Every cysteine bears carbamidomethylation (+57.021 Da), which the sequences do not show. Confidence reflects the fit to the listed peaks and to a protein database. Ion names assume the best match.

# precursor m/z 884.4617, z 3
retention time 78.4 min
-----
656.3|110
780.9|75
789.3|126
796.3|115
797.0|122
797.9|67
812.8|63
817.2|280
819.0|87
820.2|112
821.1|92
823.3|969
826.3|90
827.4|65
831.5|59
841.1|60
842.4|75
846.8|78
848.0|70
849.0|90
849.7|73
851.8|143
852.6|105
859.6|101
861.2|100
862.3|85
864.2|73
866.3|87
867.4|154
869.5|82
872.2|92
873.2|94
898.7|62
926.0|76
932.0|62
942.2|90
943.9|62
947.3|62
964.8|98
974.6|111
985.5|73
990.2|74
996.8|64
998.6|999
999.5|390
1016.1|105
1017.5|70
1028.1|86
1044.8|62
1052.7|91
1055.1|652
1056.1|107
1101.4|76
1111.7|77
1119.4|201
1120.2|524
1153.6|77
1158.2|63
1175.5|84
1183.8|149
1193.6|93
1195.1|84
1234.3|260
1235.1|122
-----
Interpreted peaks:
  859.6 y8
  1101.4 y10
  998.6 y20++
  1055.1 y21++
  1183.8 y23++
  1234.3 y24++
  823.3 y24+++
  842.4 y8-NH3
  1193.6 b12-NH3
Possible identities:
#1 AITQELPSLLGSIGLGKNPGAPN(deam)CDK [50%]
#2 AITQELPSLLGSIGLGKN(deam)PGAPNCDK [20%]
The peaks do not settle the modification site.

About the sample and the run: Digest: trypsin. Fragment ions were generated by CID. Low-resolution MS/MS; allow 0.5 m/z on fragment masses.